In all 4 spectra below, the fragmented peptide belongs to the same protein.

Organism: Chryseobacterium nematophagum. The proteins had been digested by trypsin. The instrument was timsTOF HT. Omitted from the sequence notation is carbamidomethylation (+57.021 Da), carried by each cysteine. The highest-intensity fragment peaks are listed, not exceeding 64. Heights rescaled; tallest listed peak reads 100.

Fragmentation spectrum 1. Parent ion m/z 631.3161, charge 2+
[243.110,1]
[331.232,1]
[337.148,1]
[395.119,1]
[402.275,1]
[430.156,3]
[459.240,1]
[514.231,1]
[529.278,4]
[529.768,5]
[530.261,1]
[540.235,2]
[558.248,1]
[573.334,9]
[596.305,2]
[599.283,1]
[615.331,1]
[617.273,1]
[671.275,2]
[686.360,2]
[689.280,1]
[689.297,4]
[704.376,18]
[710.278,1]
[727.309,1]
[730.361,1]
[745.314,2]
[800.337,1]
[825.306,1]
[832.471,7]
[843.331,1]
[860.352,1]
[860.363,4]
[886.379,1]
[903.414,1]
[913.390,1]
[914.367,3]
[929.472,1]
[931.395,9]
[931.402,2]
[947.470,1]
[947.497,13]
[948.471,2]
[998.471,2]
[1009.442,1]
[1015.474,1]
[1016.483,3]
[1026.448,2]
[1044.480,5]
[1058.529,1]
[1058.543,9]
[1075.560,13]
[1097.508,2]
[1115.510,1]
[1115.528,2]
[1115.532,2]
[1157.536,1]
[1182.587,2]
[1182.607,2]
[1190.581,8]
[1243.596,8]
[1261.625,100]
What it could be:
1. ADQDKMGNALAK, probability 0.99
Assigned peaks: parent 1261.63; y7 704.38; y10 1075.56; y9 947.50; b9 931.40; y6 573.33; y11 1190.58; y8 832.47; b10 1044.48; y10-NH3++ 529.77; b6 689.30; y10-H2O++ 529.28; a10 1016.48; b4 430.16; b9-NH3 914.37; b6-H2O 671.28; b5-H2O 540.24; b10-H2O 1026.45; b11-H2O 1097.51; b11 1115.51; y9-H2O 929.47; b5 558.25; b8 860.35; b10-NH3++ 514.23; y3 331.23; b8-NH3 843.33; y4 402.28; b9-H2O 913.39; internal GNA 243.11; y10-NH3 1058.53

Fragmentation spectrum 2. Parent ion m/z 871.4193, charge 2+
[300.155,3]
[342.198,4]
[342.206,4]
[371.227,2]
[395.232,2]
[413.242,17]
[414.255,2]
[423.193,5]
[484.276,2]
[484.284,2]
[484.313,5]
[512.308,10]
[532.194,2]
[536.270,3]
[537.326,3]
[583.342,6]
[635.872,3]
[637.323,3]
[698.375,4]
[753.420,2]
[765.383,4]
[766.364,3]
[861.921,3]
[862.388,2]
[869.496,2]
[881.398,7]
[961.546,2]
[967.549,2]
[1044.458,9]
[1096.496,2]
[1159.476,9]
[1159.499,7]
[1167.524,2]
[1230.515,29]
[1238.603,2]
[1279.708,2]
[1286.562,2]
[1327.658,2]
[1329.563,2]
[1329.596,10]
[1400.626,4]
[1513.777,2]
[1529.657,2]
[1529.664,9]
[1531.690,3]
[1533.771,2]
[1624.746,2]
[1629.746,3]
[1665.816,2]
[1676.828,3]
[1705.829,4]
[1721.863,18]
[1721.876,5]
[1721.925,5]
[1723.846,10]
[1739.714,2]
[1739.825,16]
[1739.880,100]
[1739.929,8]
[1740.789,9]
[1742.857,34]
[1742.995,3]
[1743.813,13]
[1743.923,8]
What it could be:
1. LVEAVADYDETLM(ox)EK, probability 0.99
Assigned peaks: y10 1230.52; b4 413.24; b5 512.31; y11 1329.60; y9 1159.48; y8 1044.46; y13 1529.66; y7 881.40; b6 583.34; y3 423.19; a5 484.31; y12 1400.63; b7 698.38; b3 342.21; internal VEA 300.16; y4 536.27; y5 637.32; y6 766.36; b4-H2O 395.23

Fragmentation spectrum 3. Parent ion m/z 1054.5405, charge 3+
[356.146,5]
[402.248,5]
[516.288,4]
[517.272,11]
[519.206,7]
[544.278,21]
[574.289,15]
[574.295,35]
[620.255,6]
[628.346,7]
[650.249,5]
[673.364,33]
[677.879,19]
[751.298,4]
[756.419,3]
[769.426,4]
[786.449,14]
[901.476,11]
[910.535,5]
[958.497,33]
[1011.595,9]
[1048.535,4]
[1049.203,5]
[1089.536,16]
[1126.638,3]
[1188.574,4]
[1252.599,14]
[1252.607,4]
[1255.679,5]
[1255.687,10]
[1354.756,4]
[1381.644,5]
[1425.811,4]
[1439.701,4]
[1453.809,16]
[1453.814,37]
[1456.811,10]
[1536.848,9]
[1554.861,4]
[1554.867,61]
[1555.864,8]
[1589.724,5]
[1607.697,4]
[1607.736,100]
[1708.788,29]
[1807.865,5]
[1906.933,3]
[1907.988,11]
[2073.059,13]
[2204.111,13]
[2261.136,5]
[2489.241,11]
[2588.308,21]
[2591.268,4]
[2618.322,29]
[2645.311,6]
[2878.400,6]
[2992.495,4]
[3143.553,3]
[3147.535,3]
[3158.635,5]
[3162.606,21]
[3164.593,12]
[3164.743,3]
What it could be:
1. AVIMEPIMKLEVVTPEEYMGDIVGDLNR, probability 0.99
Assigned peaks: y14 1607.74; b13 1453.81; y5 574.30; y9 958.50; y6 673.36; y23 2618.32; y15 1708.79; b5 544.28; b23 2588.31; b12++ 677.88; y10 1089.54; y11 1252.60; y7 786.45; b19 2204.11; b18 2073.06; y4 517.27; b22 2489.24; y8 901.48; b14-H2O 1536.85; b11++ 628.35; internal PEEY 519.21; b24 2645.31; y25 2878.40; y12 1381.64; b11 1255.68; y3 402.25; internal PEE 356.15; b20 2261.14; internal PEEYM 650.25; y16 1807.87; y14-H2O 1589.72; b21++ 1188.57; a5 516.29; b12 1354.76; parent-H2O+++ 1048.54; y7-NH3 769.43; b14 1554.86; y25++ 1439.70; b10 1126.64; y17 1906.93

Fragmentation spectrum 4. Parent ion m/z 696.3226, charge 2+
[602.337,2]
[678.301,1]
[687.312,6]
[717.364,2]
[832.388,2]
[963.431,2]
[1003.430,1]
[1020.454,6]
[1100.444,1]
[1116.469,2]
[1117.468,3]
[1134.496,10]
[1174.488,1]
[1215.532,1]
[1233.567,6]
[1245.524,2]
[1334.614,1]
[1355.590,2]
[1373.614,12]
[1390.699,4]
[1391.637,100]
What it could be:
1. GTVNGMDDRNNAK, probability 0.99
Assigned peaks: parent 1391.64; y10 1134.50; y9 1020.45; y11 1233.57; parent-H2O++ 687.31; y10-NH3 1117.47; y7 832.39; y6 717.36; y5 602.34; y8 963.43; b12 1245.52; y12 1334.61; b11 1174.49; y9-NH3 1003.43

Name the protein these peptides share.
Elongation factor G (fusA, A0A3M7LG00).

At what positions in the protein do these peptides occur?
LVEAVADYDETLMEK (226-240), ADQDKMGNALAK (430-441), AVIMEPIMKLEVVTPEEYMGDIVGDLNR (611-638), GTVNGMDDRNNAK (641-653).

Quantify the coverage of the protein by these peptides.
That is 68 of 705 residues, so 10%.